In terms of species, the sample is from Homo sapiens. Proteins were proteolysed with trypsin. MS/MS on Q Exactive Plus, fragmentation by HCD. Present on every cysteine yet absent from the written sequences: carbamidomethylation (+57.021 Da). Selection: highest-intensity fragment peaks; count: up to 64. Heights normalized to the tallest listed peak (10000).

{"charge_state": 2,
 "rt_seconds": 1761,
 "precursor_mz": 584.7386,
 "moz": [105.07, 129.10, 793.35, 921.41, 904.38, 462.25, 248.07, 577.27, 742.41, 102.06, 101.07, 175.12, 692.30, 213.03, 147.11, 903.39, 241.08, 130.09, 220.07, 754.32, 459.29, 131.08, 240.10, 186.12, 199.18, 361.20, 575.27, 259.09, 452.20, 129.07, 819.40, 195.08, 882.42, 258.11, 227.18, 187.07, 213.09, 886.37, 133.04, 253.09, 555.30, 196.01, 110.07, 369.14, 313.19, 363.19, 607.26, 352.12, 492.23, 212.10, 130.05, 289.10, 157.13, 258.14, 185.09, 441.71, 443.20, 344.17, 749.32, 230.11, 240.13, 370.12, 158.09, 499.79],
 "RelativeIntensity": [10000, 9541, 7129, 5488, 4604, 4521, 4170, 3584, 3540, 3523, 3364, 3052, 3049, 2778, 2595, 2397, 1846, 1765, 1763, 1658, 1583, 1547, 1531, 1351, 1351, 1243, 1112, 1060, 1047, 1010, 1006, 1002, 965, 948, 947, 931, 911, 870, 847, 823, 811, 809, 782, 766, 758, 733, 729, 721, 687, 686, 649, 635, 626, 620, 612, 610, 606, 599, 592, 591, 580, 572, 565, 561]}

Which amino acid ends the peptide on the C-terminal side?
Arginine, symbol R.

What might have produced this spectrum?
SCQTDDTWR
Probability: 0.99

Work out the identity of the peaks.
imm. Q	101.07
imm. C(cam)	133.04
y1-NH3	158.09
y1	175.12
a2	220.07
b2	248.07
y2-NH3	344.17
y2	361.20
y7-H2O++	452.20
y3	462.25
y4	577.27
y5	692.30
y6	793.35
y7-H2O	903.39
y7-NH3	904.38
y7	921.41

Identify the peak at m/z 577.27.
m/z 577.27 is identified as y4, representing the last 4 residues (DTWR), charge 1+.